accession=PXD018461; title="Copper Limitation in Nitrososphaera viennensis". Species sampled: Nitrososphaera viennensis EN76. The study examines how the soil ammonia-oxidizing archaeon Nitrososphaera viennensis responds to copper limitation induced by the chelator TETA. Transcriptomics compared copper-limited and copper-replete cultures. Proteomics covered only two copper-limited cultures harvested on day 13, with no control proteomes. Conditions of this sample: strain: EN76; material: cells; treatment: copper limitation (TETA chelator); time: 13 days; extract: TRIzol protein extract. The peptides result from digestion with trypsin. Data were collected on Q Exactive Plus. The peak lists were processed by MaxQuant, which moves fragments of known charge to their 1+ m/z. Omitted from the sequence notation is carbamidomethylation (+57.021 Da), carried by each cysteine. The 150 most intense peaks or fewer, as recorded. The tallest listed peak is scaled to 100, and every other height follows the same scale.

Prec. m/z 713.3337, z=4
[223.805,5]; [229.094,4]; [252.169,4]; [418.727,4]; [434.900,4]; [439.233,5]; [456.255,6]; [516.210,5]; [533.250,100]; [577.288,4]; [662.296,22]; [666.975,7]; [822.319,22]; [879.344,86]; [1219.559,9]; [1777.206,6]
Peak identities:
533.25	y4
662.30	y5
822.32	y6
879.34	y7
456.26	b4
439.23	b4-NH3
229.09	internal NN
Match: KNNVPYNKLHDMGYPSIGCEPCTR 0.60